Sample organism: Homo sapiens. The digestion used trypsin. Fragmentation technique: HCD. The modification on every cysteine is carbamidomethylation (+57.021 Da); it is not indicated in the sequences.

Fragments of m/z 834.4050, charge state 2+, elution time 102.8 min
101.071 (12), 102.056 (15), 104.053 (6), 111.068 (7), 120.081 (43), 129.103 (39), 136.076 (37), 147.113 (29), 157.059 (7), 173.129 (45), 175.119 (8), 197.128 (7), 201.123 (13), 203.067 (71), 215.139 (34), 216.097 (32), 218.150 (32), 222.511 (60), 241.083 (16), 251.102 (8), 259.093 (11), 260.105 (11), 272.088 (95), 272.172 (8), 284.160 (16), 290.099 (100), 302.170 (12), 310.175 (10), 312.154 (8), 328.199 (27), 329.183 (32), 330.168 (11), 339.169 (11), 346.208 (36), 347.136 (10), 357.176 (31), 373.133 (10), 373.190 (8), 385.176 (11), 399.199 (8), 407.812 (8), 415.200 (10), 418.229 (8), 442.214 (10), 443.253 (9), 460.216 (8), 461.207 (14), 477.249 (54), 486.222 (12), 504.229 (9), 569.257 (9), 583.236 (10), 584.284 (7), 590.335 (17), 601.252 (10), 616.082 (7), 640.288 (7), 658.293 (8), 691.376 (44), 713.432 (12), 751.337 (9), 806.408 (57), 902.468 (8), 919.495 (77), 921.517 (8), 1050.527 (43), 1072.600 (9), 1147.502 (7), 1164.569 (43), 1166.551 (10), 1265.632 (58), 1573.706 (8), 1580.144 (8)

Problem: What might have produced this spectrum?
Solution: SDSITNMLDTLMQAK (prob. 99%)

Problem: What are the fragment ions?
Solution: immonium Q 101.071 | immonium M 104.053 | y1-18 129.103 | y1 147.113 | internal IT-18 197.128 | y2-17 201.123 | b2 203.067 | internal IT 215.139 | internal TN 216.097 | y2 218.150 | internal MQ 260.105 | b3-18 272.088 | internal SIT-18 284.160 | b3 290.099 | internal SIT 302.170 | internal LDT-18 312.154 | y3-18 328.199 | y3-17 329.183 | internal LDT 330.168 | y3 346.208 | internal TNM 347.136 | internal LMQ 373.190 | b4-18 385.176 | internal LDTL 443.253 | y4-17 460.216 | internal MLDT 461.207 | y4 477.249 | b5-18 486.222 | b5 504.229 | y5 590.335 | b6-17 601.252 | y6 691.376 | y7 806.408 | y8-17 902.468 | y8 919.495 | y9 1050.527 | y10 1164.569 | y11 1265.632

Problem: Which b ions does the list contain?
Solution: b2, b3 and b5.

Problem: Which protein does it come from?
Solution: Steroid 17-alpha-hydroxylase/17,20 lyase (CYP17A1, P05093), residues 256 to 270.

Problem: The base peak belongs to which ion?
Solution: Ion b3 is the peak at m/z 290.099: the first 3 residues (SDS), charge 1+.